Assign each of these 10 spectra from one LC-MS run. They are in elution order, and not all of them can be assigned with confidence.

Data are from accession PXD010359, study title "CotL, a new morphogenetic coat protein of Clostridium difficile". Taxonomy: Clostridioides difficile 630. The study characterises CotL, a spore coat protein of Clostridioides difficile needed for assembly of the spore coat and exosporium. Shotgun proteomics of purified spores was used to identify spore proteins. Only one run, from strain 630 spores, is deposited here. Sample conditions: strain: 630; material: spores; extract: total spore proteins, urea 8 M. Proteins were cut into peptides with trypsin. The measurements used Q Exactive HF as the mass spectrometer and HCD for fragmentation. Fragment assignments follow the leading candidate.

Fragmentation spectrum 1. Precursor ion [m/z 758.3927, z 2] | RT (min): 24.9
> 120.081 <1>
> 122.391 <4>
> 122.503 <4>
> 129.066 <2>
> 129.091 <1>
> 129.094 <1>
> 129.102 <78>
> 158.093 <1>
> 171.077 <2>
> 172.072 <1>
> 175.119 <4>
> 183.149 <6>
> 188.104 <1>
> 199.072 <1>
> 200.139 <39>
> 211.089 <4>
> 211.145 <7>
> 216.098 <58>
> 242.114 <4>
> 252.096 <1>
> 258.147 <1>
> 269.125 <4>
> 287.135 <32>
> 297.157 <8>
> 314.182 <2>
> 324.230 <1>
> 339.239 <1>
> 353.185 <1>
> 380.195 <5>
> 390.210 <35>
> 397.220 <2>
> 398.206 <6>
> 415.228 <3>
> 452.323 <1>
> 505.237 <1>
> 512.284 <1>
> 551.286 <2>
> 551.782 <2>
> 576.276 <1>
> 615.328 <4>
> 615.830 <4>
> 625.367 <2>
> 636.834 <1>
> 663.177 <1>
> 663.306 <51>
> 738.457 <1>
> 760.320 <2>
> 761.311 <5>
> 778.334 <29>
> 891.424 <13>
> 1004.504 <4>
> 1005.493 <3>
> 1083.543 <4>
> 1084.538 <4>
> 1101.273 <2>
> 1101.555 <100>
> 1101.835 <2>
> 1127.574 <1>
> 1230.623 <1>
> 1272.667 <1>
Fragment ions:
y1 +R 175.119
y4 +AGS 390.210
y5 +D 505.237
y6 +A 576.276
y7 +S 663.306
y8 +N[+0.9840] 778.334
y9 +I 891.424
y10 +I 1004.504
y11 +P 1101.555
y11^2 551.286
y12^2 +K 615.328
b2 +TN 216.098
b3 +A 287.135
b4 +K 415.228
b5 +P 512.284
b6 +I 625.367
b7 +I 738.457
y1-NH3 158.093
y8-H2O 760.320
y8-NH3 761.311
y11-H2O 1083.543
y11-NH3 1084.538
b2-NH3 199.072
b3-H2O 269.125
b4-H2O 397.220
b4-NH3 398.206
a2 188.104
int AG 129.066
int PI-CO 183.149
int AK 200.139
int PI 211.145
int NAK 314.182
int PII 324.230
int KPI 339.239
int KPII 452.323
y11^2 13C 551.782
y12^2 13C 615.830
Assignment: TNAKPIIN[+0.9840]SADAGSR [confident]
Modifications: deamidation on N8; Molecular formula: C62H106N20O24; Explained intensity: 77%; Protein match: Bifunctional carbon monoxide dehydrogenase/acetyl-CoA synthase, methyltransferase subunit (CD630_07270, Q189S6); Order taken from the database: T1-N2, A12-S14

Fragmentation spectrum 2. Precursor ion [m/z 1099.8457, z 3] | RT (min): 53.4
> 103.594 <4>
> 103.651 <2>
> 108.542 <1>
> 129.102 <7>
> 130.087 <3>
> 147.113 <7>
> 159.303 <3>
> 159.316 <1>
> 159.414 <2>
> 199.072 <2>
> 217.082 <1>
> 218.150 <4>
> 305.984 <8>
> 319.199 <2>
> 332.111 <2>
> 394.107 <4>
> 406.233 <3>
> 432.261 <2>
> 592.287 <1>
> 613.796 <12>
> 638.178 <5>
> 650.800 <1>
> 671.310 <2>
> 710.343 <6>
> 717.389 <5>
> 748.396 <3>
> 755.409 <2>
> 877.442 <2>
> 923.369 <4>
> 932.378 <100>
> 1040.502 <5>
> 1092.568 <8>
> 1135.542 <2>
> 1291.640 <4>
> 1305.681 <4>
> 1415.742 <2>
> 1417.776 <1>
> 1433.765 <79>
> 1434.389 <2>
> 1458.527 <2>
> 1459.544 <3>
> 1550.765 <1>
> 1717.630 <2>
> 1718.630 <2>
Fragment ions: -
Assignment: no peptide assigned

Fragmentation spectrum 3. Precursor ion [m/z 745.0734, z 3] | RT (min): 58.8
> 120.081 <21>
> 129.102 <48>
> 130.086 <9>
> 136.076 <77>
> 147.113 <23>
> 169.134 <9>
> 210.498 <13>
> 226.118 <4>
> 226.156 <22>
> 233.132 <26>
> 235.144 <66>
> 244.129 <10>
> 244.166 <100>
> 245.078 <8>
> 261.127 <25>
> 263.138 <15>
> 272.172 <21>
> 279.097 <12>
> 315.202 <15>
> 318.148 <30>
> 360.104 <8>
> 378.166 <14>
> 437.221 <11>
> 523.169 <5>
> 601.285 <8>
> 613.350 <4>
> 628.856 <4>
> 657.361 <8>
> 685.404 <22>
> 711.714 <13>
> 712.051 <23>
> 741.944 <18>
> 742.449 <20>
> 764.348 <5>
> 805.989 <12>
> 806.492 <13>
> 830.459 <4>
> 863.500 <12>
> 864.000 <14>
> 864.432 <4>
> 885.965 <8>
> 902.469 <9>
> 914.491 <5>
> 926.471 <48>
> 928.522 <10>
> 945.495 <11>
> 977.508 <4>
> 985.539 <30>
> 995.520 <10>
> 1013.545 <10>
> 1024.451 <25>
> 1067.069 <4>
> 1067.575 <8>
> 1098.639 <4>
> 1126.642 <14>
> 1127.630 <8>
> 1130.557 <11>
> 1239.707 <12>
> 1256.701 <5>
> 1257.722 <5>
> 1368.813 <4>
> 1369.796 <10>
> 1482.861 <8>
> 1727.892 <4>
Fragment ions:
y1 +K 147.113
y2 +P 244.166
y3 +A 315.202
y8 902.469
y11 +VVR 1256.701
y11^2 628.856
y12 +I 1369.796
y12^2 685.404
y13 +I 1482.861
y13^2 741.944
y14^2 +K 805.989
y15^2 +D 863.500
y17^2 +DE 985.539
y18^2 +Y 1067.069
y18^3 711.714
b2 +VY 263.138
b3 +D 378.166
b15^2 885.965
y1-H2O 129.102
y1-NH3 130.086
y2-H2O 226.156
b11-NH3^2 657.361
a2 235.144
int DK 244.129
int DE 245.078
int YD 279.097
int DED 360.104
int YDED 523.169
imm. F 120.081
imm. Y 136.076
y18^3 13C 712.051
y13^2 13C 742.449
y14^2 13C 806.492
y15^2 13C 864.000
y18^2 13C 1067.575
Assignment: VYDEDKIIVVRPNTQFAPK via the M+1 peak [confident]
Modifications: none; Molecular formula: C102H162N26O30; Explained intensity: 66%; Protein match: Phospholipase, patatin family (CD630_03300, Q18D71); Order taken from the database: V9-R11, P12-Q15

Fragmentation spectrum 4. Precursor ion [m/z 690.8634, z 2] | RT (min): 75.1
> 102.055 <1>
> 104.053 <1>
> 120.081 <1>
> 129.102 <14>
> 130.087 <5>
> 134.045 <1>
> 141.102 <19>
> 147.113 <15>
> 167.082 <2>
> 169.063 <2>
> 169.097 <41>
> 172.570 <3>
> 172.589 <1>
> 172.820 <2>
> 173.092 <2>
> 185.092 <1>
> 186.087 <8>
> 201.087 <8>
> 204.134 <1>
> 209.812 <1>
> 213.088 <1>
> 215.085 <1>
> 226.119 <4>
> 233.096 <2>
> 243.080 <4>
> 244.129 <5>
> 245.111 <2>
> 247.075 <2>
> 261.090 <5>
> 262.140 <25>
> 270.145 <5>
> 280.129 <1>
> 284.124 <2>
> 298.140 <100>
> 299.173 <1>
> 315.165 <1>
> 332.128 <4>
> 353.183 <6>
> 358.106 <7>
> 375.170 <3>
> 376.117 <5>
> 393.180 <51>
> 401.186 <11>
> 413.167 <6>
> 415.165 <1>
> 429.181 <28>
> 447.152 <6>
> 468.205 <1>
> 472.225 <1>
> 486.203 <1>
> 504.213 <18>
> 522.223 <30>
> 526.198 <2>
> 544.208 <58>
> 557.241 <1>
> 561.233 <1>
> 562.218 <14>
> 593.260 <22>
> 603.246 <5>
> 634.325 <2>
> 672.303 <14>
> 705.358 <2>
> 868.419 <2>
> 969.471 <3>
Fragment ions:
y1 +K 147.113
y2 +G 204.134
y6 634.325
y7 +A 705.358
y7^2 353.183
y8 +Y 868.419
y9 +T 969.471
b2 +GQ 186.087
b3 +L 299.173
y1-H2O 129.102
y1-NH3 130.087
y3-H2O 315.165
b2-NH3 169.063
imm. E 102.055
imm. M 104.053
Assignment: GQLLTYAGMLEGK [likely]

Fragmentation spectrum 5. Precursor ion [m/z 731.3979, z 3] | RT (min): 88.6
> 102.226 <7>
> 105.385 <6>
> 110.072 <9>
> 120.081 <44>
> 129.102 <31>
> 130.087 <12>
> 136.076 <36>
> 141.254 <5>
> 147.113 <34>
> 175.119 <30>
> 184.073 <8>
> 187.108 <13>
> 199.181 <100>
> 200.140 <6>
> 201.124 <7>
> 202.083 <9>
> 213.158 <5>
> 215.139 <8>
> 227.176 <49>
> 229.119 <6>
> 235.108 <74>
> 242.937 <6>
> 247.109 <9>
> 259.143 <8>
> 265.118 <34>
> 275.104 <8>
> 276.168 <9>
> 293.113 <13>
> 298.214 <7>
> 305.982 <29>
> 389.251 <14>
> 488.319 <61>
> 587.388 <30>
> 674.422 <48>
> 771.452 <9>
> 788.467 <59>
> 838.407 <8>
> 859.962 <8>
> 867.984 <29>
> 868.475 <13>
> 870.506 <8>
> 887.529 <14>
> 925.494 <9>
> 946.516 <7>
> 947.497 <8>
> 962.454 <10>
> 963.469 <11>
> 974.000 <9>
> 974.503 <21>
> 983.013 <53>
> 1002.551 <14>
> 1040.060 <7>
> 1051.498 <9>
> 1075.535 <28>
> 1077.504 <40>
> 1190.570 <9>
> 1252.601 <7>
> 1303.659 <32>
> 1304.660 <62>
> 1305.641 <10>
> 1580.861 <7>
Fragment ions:
y1 +R 175.119
y2 +T 276.168
y3 +I 389.251
y4 +V 488.319
y5 +V 587.388
y6 +S 674.422
y7 +N 788.467
y8 +V 887.529
y9 +D 1002.551
b2 +LI 227.176
b8 946.516
b9 +E 1075.535
b11 +LD 1303.659
y2-NH3 259.143
y8-NH3 870.506
y17-NH3^2 974.000
a2 199.181
int NS-H2O 184.073
int SV 187.108
int ID-CO 201.124
int NS 202.083
int VI 213.158
int IT 215.139
int ID 229.119
int YE-CO 265.118
int YE-H2O 275.104
int YE 293.113
imm. Y 136.076
y17-NH3^2 13C 974.503
b11 13C 1304.660
Assignment: LIDDLRGYELDVNSVVITR via the M+2 peak [confident]
Modifications: none; Molecular formula: C96H160N26O32; Explained intensity: 59%; Protein match: UPF0371 protein CD630_08980 (CD630_08980, Q18A92); Order taken from the database: D3-Y8

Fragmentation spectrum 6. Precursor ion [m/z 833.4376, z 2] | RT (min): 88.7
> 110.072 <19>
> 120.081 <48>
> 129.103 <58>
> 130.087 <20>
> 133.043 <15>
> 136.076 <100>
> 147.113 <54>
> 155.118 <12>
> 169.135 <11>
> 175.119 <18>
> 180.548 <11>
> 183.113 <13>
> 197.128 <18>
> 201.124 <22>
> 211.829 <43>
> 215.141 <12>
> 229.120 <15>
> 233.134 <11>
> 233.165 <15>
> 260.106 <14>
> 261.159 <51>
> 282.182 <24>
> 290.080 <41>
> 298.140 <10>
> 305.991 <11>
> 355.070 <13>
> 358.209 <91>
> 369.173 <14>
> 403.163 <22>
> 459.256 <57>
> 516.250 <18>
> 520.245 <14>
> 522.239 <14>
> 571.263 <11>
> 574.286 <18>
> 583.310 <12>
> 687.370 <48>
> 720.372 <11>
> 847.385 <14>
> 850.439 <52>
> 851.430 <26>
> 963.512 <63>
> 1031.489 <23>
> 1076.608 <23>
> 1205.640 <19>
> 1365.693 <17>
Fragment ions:
y1 +K 147.113
y2 +N 261.159
y3 +P 358.209
y4 +T 459.256
y5 +D 574.286
y6 +L 687.370
y7 +Y 850.439
y8 +L 963.512
y9 +I 1076.608
y10 +E 1205.640
y11 +C[+57.0215] 1365.693
b2 +LS 201.124
y1-H2O 129.103
y1-NH3 130.087
b2-H2O 183.113
b3-H2O 282.182
b5-H2O 571.263
int LD 229.120
int VC[+57.0215] 260.106
int C[+57.0215]E 290.080
int C[+57.0215]EI 403.163
int C[+57.0215]EIL 516.250
imm. C(cam) 133.043
imm. Y 136.076
Assignment: LSVC[+57.0215]EILYLDTPNK via the M+1 peak [confident]
Modifications: carbamidomethylation on C4; Molecular formula: C74H121N17O24S; Explained intensity: 70%; Protein match: Transcription antitermination protein NusB (nusB, Q18B61); Order taken from the database: L1-S2

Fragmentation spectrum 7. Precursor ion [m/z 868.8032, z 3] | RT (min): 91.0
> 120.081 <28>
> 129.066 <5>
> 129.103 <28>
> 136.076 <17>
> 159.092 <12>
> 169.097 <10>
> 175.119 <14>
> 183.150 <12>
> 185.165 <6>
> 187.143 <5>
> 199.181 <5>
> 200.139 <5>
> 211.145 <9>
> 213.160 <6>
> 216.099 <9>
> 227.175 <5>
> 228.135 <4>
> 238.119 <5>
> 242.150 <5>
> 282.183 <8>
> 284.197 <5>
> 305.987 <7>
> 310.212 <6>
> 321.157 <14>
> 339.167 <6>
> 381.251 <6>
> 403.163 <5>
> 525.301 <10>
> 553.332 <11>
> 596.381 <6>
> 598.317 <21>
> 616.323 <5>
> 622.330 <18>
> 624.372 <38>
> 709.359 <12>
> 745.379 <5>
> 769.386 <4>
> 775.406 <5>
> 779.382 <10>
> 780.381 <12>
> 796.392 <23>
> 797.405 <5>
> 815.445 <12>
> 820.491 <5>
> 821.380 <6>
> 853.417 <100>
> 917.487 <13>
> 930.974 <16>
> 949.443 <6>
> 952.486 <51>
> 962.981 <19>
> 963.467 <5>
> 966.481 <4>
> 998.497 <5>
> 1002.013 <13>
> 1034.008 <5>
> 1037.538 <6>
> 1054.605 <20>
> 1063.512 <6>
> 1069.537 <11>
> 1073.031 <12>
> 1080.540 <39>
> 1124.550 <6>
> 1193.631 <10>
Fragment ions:
y1 +R 175.119
y5 622.330
y6 +S 709.359
y7 +S 796.392
y8 +G 853.417
y9 +V 952.486
y10 +Q 1080.540
y11 +L 1193.631
y15^2 775.406
b2 +AP 169.097
b3 +I 282.183
b4 +V 381.251
b6 +SG 525.301
b7 +V 624.372
b9 +PV 820.491
b11 +SF 1054.605
y7-NH3 779.382
y10-NH3 1063.512
a7 596.381
int PI-CO 183.150
int IV-CO 185.165
int QV-CO 200.139
int PI 211.145
int IV 213.160
int QV 228.135
int LQ 242.150
int PIV 310.212
int PIVSGV 553.332
int PGTTLQ 598.317
imm. F 120.081
imm. Y 136.076
y7-NH3 13C 780.381
Assignment: APIVSGVPVSFPGTTLQVGSSGQYVR via the M+1 peak [confident]
Modifications: none; Molecular formula: C117H187N31O36; Explained intensity: 67%; Protein match: Spore cortex-lytic enzyme pre-pro-form (sleC, Q188Z5); Order taken from the database: A1-P2, S5-G6, P8-V9, S10-F11, P12-T15, G22-V25

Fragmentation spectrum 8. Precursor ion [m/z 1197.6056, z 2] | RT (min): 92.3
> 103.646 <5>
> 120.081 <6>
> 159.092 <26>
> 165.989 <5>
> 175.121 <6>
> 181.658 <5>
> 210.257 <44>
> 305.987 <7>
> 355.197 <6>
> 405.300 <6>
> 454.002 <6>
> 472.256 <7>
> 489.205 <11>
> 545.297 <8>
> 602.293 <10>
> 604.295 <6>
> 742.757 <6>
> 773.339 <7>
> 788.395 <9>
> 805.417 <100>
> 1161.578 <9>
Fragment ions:
y5 545.297
y7 +PY 805.417
y10 +NEI 1161.578
y7-NH3 788.395
b7-H2O 773.339
int PYNNI 602.293
imm. W 159.092
Assignment: TSWESSLVTQLNEIPYNNIGK via the M+1 peak [possible]

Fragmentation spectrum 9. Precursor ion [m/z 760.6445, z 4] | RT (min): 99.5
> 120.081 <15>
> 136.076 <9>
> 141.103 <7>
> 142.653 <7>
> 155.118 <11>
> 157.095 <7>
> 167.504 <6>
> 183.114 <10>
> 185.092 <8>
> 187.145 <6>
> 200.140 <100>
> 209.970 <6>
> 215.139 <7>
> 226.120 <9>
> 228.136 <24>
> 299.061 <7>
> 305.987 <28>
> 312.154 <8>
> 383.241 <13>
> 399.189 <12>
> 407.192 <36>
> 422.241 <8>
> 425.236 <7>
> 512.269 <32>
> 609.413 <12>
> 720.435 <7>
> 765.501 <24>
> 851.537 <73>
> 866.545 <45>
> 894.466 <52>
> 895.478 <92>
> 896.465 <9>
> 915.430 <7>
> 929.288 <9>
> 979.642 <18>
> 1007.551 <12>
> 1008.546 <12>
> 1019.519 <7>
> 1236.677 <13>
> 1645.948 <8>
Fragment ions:
y3 +HVK 383.241
y5 +IL 609.413
y7 +GV 765.501
y8 +T 866.545
y9 +I 979.642
b2 +NI 228.136
b3-NH3 312.154
b4-NH3 399.189
a2 200.140
imm. F 120.081
Assignment: NITSPLHTSTFDIDEDC[+57.0215]LITGVILHVK via the M+1 peak [possible]

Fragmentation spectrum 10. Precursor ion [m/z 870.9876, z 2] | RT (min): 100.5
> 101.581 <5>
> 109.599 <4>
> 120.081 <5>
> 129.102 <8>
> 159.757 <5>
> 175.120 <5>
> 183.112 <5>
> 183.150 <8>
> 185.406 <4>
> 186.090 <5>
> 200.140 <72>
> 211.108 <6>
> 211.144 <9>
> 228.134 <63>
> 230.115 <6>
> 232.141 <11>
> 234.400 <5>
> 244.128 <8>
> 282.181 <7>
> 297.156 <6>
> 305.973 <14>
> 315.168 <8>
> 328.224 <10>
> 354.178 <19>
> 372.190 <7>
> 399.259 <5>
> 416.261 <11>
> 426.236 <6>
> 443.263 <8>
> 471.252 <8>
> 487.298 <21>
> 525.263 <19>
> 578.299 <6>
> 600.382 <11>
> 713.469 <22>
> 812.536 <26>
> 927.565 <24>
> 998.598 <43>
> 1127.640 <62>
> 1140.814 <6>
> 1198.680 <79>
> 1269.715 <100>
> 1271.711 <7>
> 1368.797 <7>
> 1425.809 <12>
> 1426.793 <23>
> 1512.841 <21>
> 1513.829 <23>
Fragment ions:
y1 +R 175.120
y2 +G 232.141
y4 +AI 416.261
y5 +A 487.298
y6 +I 600.382
y7 +L 713.469
y8 +V 812.536
y9 +D 927.565
y10 +A 998.598
y11 +E 1127.640
y12 +A 1198.680
y13 +A 1269.715
y14 +V 1368.797
y15 +G 1425.809
y16 +S 1512.841
b2 +NL 228.134
b3 +S 315.168
b4 +G 372.190
b5 +V 471.252
b2-NH3 211.108
b3-H2O 297.156
b4-H2O 354.178
b6-NH3 525.263
a2 200.140
a5 443.263
int SGV 244.128
Assignment: NLSGVAAEADVLIAAIGR via the M+1 peak [confident]
Modifications: none; Molecular formula: C75H130N22O25; Explained intensity: 80%; Protein match: Bifunctional protein FolD (folD, Q189R8); Order taken from the database: N1-L2, A15-I16